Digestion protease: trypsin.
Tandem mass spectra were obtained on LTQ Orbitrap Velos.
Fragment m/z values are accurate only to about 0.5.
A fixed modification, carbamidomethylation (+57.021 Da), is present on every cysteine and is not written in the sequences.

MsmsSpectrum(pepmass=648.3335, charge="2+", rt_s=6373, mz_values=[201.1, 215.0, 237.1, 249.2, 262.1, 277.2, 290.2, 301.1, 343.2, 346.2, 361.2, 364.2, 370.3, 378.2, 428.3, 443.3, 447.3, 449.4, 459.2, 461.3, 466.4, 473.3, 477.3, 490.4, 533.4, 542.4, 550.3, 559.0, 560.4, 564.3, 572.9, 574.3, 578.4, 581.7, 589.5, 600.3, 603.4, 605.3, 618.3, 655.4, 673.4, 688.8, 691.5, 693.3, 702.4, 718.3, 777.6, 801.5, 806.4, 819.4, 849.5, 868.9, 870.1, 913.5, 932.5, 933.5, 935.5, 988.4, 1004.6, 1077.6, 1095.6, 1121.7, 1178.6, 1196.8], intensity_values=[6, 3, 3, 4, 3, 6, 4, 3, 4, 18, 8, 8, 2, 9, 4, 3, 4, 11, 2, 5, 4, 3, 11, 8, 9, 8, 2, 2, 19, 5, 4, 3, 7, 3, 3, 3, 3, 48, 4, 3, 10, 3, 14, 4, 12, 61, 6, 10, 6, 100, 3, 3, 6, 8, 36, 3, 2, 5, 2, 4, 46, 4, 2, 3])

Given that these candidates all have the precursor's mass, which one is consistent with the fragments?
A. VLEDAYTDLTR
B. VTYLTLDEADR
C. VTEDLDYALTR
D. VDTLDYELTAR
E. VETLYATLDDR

B; VTYLTLDEADR. For the b and y ions, the match counts are 6 for A, 18 for B, 5 for C, 5 for D and 4 for E.

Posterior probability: 99%
Ions assigned:
y(2) +DR	290.2
y(3) +A	361.2
y(4) +E	490.4
y(5) +D	605.3
y(6) +L	718.3
y(7) +T	819.4
y(8) +L	932.5
y(9) +Y	1095.6
b(2) +VT	201.1
b(3) +Y	364.2
b(4) +L	477.3
b(5) +T	578.4
b(6) +L	691.5
b(7) +D	806.4
b(8) +E	935.5
y(3)-H2O	343.2
y(4)-NH3	473.3
y(7)-H2O	801.5
y(9)-H2O	1077.6
y(10)-H2O	1178.6
b(3)-H2O	346.2
b(4)-H2O	459.2
b(5)-H2O	560.4
b(6)-H2O	673.4
a(4)	449.4
y(8) isotope	933.5